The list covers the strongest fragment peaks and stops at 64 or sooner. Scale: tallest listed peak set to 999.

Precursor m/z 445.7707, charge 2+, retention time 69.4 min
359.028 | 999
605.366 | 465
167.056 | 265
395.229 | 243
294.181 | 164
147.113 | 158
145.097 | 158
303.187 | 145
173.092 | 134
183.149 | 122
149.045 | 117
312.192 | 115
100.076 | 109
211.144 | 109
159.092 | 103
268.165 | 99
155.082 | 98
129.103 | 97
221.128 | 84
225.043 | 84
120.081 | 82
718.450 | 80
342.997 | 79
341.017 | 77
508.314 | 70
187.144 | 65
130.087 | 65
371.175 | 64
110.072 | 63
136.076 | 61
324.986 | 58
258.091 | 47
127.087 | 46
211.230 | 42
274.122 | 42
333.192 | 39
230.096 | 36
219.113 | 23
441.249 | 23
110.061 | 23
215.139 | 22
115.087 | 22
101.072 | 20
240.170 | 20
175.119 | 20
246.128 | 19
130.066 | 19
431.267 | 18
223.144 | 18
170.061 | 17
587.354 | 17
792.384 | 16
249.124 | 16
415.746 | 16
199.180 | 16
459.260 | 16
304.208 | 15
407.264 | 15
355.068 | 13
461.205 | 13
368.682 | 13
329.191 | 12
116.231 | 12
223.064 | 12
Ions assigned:
147.113 → y1
294.181 → y2
395.229 → y3
508.314 → y4
605.366 → y5
303.187 → y5(2+)
718.450 → y6
173.092 → b2
129.103 → y1-H2O
130.087 → y1-NH3
587.354 → y5-H2O
155.082 → b2-H2O
268.165 → b3-H2O
145.097 → a2
312.192 → internal TLP
459.260 → internal PITF
120.081 → imm(F)
First choice: ATLPITFK
Certainty: confident
Not ruled out: none close
Mods: none | Molecular formula: C43H71N9O11 | Precursor mass error: -0.5 ppm | Matched intensity: 41% | Cleavages seen: 6 of 7 | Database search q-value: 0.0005 | Precursor neutral mass: 889.527 Da | Cleavage: one end was not made by the enzyme | Residues whose order the peaks leave open: A1-T2

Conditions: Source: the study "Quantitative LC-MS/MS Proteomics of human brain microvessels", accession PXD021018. Species of origin: Homo sapiens. Enzymatic digestion was performed using trypsin. Mass spectrometer: Q Exactive HF. Fragmentation method: HCD.